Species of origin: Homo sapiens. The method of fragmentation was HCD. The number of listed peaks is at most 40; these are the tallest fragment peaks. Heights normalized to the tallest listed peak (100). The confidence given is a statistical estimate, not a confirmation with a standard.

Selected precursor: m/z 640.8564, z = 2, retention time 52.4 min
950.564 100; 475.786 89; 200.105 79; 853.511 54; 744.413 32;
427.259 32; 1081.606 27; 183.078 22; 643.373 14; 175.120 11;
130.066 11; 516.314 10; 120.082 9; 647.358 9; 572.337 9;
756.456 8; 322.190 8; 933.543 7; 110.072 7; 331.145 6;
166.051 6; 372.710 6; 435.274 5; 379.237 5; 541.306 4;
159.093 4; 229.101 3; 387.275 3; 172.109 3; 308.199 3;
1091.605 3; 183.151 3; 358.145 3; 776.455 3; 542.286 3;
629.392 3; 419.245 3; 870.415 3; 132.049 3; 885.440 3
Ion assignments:
110.072  immonium H
120.082  immonium F
172.109  a2
175.120  y1
183.078  b2-NH3
200.105  b2
229.101  int(MP)
308.199  int(PPL)
322.190  y2
331.145  b3
379.237  int(PPLA)
419.245  int(PLAH)
427.259  y7 2+
435.274  y3
475.786  y8 2+
541.306  y9 2+
572.337  y4
643.373  y5
756.456  y6
853.511  y7
933.543  y8-NH3
950.564  y8
1081.606  y9
Peptide: AQMPPLAHIFR
ID confidence: 99%
Modifications: none | Molecular formula: C59H93N17O13S | Calculated monoisotopic mass: 1279.6859 Da | Matched intensity: 83% | Bonds covered: 9 of 10 | Protein: Guanine deaminase (GDA, Q9Y2T3) | Location: 4-14 | Order taken from the database: A1-Q2